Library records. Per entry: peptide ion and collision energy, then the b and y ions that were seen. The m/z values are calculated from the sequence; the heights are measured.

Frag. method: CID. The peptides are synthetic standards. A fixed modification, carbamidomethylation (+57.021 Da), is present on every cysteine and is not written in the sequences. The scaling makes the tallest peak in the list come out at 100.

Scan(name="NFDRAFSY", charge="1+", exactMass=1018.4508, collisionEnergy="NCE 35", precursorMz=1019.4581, msms=[(377.146, 2, "b3"), (533.247, 16, "b4"), (604.284, 4, "b5"), (643.320, 100, "y5"), (751.352, 8, "b6"), (758.347, 12, "y6"), (838.384, 57, "b7"), (905.415, 4, "y7")])

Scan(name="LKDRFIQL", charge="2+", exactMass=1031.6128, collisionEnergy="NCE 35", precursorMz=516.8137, msms=[(242.186, 33, "b2"), (260.160, 10, "y2"), (330.695, 2, "b5++"), (357.213, 8, "b3"), (373.245, 6, "y3"), (387.237, 9, "b6++"), (396.224, 10, "y6++"), (451.266, 100, "b7++"), (460.272, 54, "y7++"), (660.383, 12, "b5"), (676.414, 14, "y5"), (773.467, 55, "b6"), (791.441, 43, "y6"), (901.525, 6, "b7"), (919.536, 3, "y7")])

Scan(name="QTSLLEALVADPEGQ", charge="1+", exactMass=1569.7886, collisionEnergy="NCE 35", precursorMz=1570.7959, msms=[(543.314, 2, "b5"), (545.220, 3, "y5"), (616.257, 3, "y6"), (672.356, 4, "b6"), (715.326, 12, "y7"), (743.393, 7, "b7"), (828.410, 18, "y8"), (856.477, 19, "b8"), (899.447, 13, "y9"), (955.546, 53, "b9"), (1026.583, 35, "b10"), (1028.490, 8, "y10"), (1141.573, 100, "y11"), (1238.663, 1, "b12"), (1254.658, 2, "y12"), (1341.690, 3, "y13"), (1367.705, 18, "b13"), (1424.727, 16, "b14")])

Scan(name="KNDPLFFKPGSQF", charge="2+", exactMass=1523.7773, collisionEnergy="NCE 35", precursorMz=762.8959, msms=[(243.145, 2, "b2"), (358.172, 33, "b3"), (479.245, 1, "y8++"), (535.251, 35, "y5"), (568.309, 6, "b5"), (584.313, 10, "y10++"), (616.327, 3, "b11++"), (641.827, 2, "y11++"), (663.346, 29, "y6"), (680.356, 14, "b12++"), (698.848, 9, "y12++"), (715.377, 24, "b6"), (810.414, 18, "y7"), (862.446, 16, "b7"), (957.483, 17, "y8"), (990.541, 28, "b8"), (1070.567, 1, "y9"), (1144.615, 1, "b10"), (1167.620, 100, "y10"), (1231.647, 4, "b11"), (1282.647, 10, "y11"), (1396.690, 9, "y12")])

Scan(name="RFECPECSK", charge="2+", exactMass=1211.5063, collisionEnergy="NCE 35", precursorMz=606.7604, msms=[(234.145, 15, "y2"), (262.113, 1, "y4++"), (304.177, 6, "b2"), (394.175, 51, "y3"), (410.176, 5, "b6++"), (433.219, 44, "b3"), (490.192, 5, "b7++"), (523.218, 5, "y4"), (528.710, 3, "y8++"), (533.708, 6, "b8++"), (593.250, 56, "b4"), (620.271, 29, "y5"), (690.303, 2, "b5"), (780.302, 28, "y6"), (819.345, 100, "b6"), (909.344, 3, "y7"), (979.376, 31, "b7"), (1056.412, 10, "y8"), (1066.408, 28, "b8")])

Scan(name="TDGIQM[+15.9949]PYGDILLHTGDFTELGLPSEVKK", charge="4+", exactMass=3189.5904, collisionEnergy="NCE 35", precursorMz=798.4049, msms=[(274.103, 5, "b3"), (275.208, 2, "y2"), (344.205, 3, "y6++"), (387.187, 6, "b4"), (429.258, 2, "y8++"), (485.800, 2, "y9++"), (515.246, 4, "b5"), (540.954, 3, "y15+++"), (586.640, 3, "y16+++"), (590.351, 2, "y5"), (600.845, 1, "y11++"), (624.335, 3, "y17+++"), (662.281, 12, "b6"), (674.380, 4, "y12++"), (687.404, 47, "y6"), (699.725, 16, "y19+++"), (738.067, 2, "y20+++"), (757.074, 4, "y21+++"), (759.334, 1, "b7"), (760.404, 3, "y14++"), (785.882, 3, "b14++"), (810.928, 6, "y15++"), (836.406, 4, "b15++"), (843.779, 100, "y23+++"), (857.509, 23, "y8"), (864.917, 3, "b16++"), (879.457, 11, "y16++"), (922.398, 6, "b8"), (935.477, 36, "y25+++"), (935.999, 56, "y17++"), (970.593, 6, "y9"), (973.172, 4, "y26+++"), (992.541, 26, "y18++"), (995.964, 3, "b18++"), (1030.521, 3, "y28+++"), (1046.488, 3, "b19++"), (1049.083, 3, "y19++"), (1094.446, 6, "b10"), (1099.636, 2, "y10"), (1106.597, 1, "y20++"), (1111.010, 18, "b20++"), (1135.107, 4, "y21++"), (1167.552, 1, "b21++"), (1196.062, 11, "b22++"), (1207.530, 2, "b11"), (1216.639, 1, "y22++"), (1252.604, 2, "b23++"), (1265.165, 13, "y23++"), (1320.614, 1, "b12")])

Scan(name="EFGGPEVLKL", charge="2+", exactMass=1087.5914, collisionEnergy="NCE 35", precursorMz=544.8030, msms=[(260.197, 94, "y2"), (277.118, 6, "b2"), (349.726, 9, "y6++"), (373.281, 68, "y3"), (378.237, 3, "y7++"), (391.161, 3, "b4"), (406.747, 15, "y8++"), (472.349, 23, "y4"), (479.256, 37, "b9++"), (480.282, 23, "y9++"), (488.214, 12, "b5"), (601.392, 2, "y5"), (698.445, 100, "y6"), (716.325, 11, "b7"), (755.466, 8, "y7"), (812.488, 71, "y8"), (829.409, 32, "b8"), (957.504, 8, "b9")])

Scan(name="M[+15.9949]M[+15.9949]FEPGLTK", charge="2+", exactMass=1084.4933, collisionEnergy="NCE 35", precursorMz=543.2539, msms=[(248.160, 14, "y2"), (295.078, 25, "b2"), (361.245, 2, "y3"), (418.266, 3, "y4"), (442.146, 11, "b3"), (515.319, 100, "y5"), (571.189, 31, "b4"), (644.361, 24, "y6"), (725.263, 1, "b6"), (791.430, 69, "y7"), (838.347, 10, "b7"), (938.465, 8, "y8"), (939.395, 6, "b8")])

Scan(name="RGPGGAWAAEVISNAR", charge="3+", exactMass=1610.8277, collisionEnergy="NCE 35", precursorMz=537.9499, msms=[(175.119, 1, "y1"), (246.156, 13, "y2"), (280.661, 3, "y5++"), (330.195, 4, "y6++"), (341.675, 2, "b7++"), (360.199, 47, "y3"), (377.193, 15, "b8++"), (394.717, 3, "y7++"), (412.712, 21, "b9++"), (430.235, 7, "y8++"), (447.231, 73, "y4"), (465.754, 2, "y9++"), (477.233, 45, "b10++"), (496.263, 2, "b6"), (526.767, 100, "b11++"), (560.315, 76, "y5"), (583.309, 61, "b12++"), (626.825, 54, "b13++"), (659.383, 23, "y6"), (682.342, 5, "b7"), (683.847, 26, "b14++"), (719.365, 11, "b15++"), (753.379, 9, "b8"), (788.426, 11, "y7"), (824.416, 6, "b9"), (859.463, 4, "y8"), (953.459, 12, "b10"), (1052.527, 6, "b11")])

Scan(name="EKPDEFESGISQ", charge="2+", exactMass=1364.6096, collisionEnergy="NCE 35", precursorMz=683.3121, msms=[(234.108, 21, "y2"), (258.145, 9, "b2"), (347.193, 1, "y3"), (373.671, 8, "b6++"), (404.214, 3, "y4"), (438.193, 3, "b7++"), (470.225, 4, "b4"), (481.709, 3, "b8++"), (491.246, 13, "y5"), (510.219, 3, "b9++"), (566.761, 4, "b10++"), (599.267, 7, "b5"), (610.278, 100, "b11++"), (618.791, 17, "y11++"), (620.289, 9, "y6"), (746.336, 7, "b6"), (767.357, 12, "y7"), (875.378, 11, "b7"), (896.400, 11, "y8"), (962.410, 5, "b8"), (1019.432, 3, "b9"), (1108.479, 36, "y10"), (1132.516, 32, "b10"), (1219.548, 38, "b11"), (1236.574, 13, "y11")])